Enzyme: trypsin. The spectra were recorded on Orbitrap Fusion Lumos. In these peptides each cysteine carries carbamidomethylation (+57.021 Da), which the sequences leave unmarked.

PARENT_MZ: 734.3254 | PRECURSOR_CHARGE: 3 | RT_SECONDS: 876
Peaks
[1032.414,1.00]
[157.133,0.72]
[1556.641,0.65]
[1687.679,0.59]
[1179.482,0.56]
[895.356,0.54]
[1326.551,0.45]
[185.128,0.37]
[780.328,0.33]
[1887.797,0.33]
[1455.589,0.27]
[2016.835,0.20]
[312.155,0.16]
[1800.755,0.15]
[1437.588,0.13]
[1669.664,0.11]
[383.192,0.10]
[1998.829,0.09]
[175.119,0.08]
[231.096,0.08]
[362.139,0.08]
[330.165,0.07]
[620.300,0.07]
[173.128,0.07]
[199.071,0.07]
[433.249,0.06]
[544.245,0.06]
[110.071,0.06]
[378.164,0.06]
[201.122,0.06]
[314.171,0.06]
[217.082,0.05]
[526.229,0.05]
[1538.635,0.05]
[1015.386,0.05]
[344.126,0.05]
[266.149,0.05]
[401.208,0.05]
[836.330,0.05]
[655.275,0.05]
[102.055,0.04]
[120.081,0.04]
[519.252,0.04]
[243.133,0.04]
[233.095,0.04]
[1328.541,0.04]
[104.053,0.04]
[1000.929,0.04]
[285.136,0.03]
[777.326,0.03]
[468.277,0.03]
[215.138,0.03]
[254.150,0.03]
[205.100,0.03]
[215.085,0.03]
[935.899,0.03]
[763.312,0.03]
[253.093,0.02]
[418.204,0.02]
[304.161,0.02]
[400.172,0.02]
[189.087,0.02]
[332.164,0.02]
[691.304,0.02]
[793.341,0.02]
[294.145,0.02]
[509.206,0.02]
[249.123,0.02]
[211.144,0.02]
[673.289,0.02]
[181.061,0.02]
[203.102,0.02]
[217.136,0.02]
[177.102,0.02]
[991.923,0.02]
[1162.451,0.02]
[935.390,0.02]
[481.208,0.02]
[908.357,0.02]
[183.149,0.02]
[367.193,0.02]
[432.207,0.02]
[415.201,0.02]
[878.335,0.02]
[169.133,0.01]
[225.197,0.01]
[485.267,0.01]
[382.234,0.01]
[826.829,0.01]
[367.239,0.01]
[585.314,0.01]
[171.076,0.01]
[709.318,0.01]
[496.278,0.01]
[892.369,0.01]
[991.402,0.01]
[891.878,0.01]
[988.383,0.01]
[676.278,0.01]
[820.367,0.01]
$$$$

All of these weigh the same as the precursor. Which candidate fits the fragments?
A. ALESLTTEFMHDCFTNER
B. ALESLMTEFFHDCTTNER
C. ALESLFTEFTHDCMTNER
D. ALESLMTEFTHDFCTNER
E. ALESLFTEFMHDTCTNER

Answer B: ALESLMTEFFHDCTTNER.

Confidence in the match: very strong
Peaks accounted for: 1032.41: y_8 | 157.13: a_2 | 1556.64: y_12 | 1687.68: y_13 | 1179.48: y_9 | 895.36: y_7 | 1326.55: y_10 | 185.13: b_2 | 780.33: y_6 | 1887.80: y_15 | 1455.59: y_11 | 2016.84: y_16 | 312.16: int. LES-H2O | 1800.76: y_14 | 1437.59: y_11-H2O | 1669.66: y_13-H2O | 383.19: b_4-H2O | 1998.83: y_16-H2O | 175.12: y_1 | 231.10: int. TE | 362.14: int. MTE | 330.17: int. LES | 620.30: y_5 | 173.13: int. SL-CO | 199.07: int. ES-H2O | 110.07: immonium H | 378.16: int. TEF | 201.12: int. SL | 314.17: b_3 | 217.08: int. ES | 1538.64: y_12-H2O | 1015.39: y_8-NH3 | 344.13: int. MTE-H2O | 102.06: immonium E | 120.08: immonium F | 519.25: y_4 | 243.13: int. LE | 233.10: int. MT | 104.05: immonium M | 285.14: int. FH | 215.14: int. LE-CO | 205.10: int. MT-CO | 215.09: int. MT-H2O | 935.90: y_15-H2O^2+ isotope | 253.09: int. HD | 418.20: y_3 | 304.16: y_2 | 189.09: int. ES-CO | 332.16: int. SLM | 509.21: int. MTEF | 203.10: int. TT | 1162.45: y_9-NH3 | 935.39: y_15-H2O^2+ | 878.34: y_7-NH3 | 496.28: b_5-H2O | 891.88: y_14-H2O^2+